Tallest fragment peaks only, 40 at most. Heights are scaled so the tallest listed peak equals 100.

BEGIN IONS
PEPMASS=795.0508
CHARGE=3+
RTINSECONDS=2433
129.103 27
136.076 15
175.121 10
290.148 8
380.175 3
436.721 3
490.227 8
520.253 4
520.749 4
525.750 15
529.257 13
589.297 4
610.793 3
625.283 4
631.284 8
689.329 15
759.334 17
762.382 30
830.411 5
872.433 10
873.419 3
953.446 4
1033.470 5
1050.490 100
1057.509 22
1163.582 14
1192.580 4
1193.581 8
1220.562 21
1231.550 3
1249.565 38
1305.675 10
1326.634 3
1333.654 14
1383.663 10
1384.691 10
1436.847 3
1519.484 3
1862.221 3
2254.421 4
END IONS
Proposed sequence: RDGSSQQLQGYIPSNYVAEDR 99%
Mods: none | Molecular formula: C100H155N31O37 | Calculated mass: 2382.1200 Da | Explained intensity: 66% | Backbone bonds with an ion: 12 of 20 | Source protein: Tyrosine-protein kinase FRK (FRK, P42685) | Location: 89-109 | Protein's organism: Homo sapiens
Ions assigned: y1+ = 175.121; y2+ = 290.148; y4+ = 490.227; y5+ = 589.297; y8+ = 953.446; y9+ = 1050.490; y9++ = 525.750; y10+ = 1163.582; y11+ = 1326.634; y12+ = 1383.663; b6+ = 631.284; b7+ = 759.334; b7++ = 380.175; b8+ = 872.433; b8++ = 436.721; b10+ = 1057.509; b10++ = 529.257; b11+ = 1220.562; b11++ = 610.793; b12+ = 1333.654; y9-NH3+ = 1033.470; b10-H2O++ = 520.253; b10-NH3++ = 520.749; a11+ = 1192.580; imm(Y) = 136.076

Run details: The sample analysed here came from Homo sapiens. The protease here was trypsin. Fragmented using HCD.